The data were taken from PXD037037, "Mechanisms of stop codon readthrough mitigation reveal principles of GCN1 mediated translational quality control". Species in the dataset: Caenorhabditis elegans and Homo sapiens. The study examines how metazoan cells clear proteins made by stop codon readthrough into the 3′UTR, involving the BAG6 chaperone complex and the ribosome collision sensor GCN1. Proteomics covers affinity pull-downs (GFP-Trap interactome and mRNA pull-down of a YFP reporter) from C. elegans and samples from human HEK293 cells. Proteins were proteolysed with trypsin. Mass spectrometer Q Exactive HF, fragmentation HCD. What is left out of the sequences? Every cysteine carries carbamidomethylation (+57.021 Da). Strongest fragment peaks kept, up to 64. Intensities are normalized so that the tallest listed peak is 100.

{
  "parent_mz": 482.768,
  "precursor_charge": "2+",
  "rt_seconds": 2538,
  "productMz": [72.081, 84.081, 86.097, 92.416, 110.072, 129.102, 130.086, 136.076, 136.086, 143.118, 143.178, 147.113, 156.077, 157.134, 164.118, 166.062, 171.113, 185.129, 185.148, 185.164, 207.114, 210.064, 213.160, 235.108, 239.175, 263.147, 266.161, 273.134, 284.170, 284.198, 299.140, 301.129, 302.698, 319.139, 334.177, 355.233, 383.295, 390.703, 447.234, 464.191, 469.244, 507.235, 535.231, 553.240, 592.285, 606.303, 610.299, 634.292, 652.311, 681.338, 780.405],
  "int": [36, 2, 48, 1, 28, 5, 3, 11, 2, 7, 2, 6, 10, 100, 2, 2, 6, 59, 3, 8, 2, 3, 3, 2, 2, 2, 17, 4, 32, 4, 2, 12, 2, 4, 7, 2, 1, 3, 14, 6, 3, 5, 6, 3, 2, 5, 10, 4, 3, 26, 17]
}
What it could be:
  ALVAYYHK - 99%
Modified residues: none | Bond coverage: 6 of 7 | Source protein: Small ribosomal subunit protein uS9 (rps-16, Q22054) | Organism: Caenorhabditis elegans | Precursor neutral mass: 963.521 Da
Identified fragments: imm(V) = 72.081 | imm(K-NH3) = 84.081 | imm(L/I) = 86.097 | imm(H) = 110.072 | y_1-H2O = 129.102 | y_1-NH3 = 130.086 | imm(Y) = 136.076 | int. VA-CO = 143.118 | y_1 = 147.113 | a_2 = 157.134 | int. VA = 171.113 | b_2 = 185.129 | int. LV-CO = 185.164 | int. AY-CO = 207.114 | int. LV = 213.160 | int. AY = 235.108 | y_2-H2O = 266.161 | int. YH-CO = 273.134 | y_2 = 284.170 | b_3 = 284.198 | int. YH = 301.129 | int. VAY = 334.177 | b_4 = 355.233 | y_6 2+ = 390.703 | y_3 = 447.234 | int. YYH = 464.191 | int. AYYH = 535.231 | y_4-H2O = 592.285 | y_4 = 610.299 | y_5 = 681.338 | y_6 = 780.405